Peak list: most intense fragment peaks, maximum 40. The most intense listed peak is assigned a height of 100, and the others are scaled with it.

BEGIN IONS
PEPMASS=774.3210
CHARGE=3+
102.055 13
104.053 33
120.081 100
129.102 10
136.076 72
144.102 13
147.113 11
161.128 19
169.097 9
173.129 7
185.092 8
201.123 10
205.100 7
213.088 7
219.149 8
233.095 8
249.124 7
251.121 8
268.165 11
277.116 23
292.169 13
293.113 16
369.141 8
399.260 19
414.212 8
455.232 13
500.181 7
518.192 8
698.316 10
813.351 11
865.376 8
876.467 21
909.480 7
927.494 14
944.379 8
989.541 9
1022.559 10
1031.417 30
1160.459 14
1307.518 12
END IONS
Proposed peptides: no reliable match
Precursor neutral mass: 2319.941 Da

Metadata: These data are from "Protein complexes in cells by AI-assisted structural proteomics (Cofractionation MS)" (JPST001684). The biological source of the sample is Bacillus subtilis subsp. subtilis str. 168. Recorded for this sample: strain: 168. The digest was prepared with trypsin. Recorded on Q Exactive.